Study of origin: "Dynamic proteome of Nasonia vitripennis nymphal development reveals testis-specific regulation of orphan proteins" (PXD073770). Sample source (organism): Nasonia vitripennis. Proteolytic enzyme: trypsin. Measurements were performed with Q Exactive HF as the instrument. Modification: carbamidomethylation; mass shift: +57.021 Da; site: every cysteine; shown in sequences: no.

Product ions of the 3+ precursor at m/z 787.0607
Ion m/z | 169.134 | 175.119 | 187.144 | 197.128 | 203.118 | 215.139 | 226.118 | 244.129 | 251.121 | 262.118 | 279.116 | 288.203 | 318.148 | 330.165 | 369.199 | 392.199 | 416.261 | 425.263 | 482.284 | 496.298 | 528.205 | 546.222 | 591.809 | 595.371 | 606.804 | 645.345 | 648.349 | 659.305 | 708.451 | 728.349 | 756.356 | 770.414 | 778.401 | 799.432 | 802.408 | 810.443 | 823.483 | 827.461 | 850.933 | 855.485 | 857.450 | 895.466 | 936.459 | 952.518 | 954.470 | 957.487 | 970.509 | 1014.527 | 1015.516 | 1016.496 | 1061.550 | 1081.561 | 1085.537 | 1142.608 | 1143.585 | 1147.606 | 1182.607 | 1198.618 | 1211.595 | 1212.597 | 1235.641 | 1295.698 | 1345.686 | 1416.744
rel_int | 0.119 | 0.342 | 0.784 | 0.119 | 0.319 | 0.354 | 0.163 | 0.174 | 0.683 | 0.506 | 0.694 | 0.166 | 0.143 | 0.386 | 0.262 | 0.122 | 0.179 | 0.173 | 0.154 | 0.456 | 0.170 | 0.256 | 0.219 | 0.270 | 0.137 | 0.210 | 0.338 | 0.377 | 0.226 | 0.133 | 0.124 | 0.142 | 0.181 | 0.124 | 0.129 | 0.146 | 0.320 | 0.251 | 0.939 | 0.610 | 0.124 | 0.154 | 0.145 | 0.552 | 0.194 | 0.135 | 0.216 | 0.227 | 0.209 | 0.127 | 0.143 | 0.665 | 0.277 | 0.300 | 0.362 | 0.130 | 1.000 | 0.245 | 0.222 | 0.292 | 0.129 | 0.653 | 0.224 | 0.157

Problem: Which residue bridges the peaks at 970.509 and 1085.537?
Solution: The match is aspartate (D): gap 115.028, residue mass 115.027.

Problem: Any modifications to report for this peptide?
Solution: Negative.

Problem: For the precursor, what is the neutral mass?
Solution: The value is 2358.160 Da, the product of (m/z − 1.00728) and 3.

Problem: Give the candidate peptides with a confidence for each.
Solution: TLDVGTNNQAFLDDPLYIGHR
Conf.: 99%

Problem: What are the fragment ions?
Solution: 175.119 is y1+; 187.144 is a2+; 197.128 is b2-H2O+; 215.139 is b2+; 330.165 is b3+; 369.199 is y3+; 482.284 is y4+; 645.345 is y5+; 855.485 is y7+; 970.509 is y8+; 1015.516 is y18++; 1085.537 is y9+; 1198.618 is y10+; 1345.686 is y11+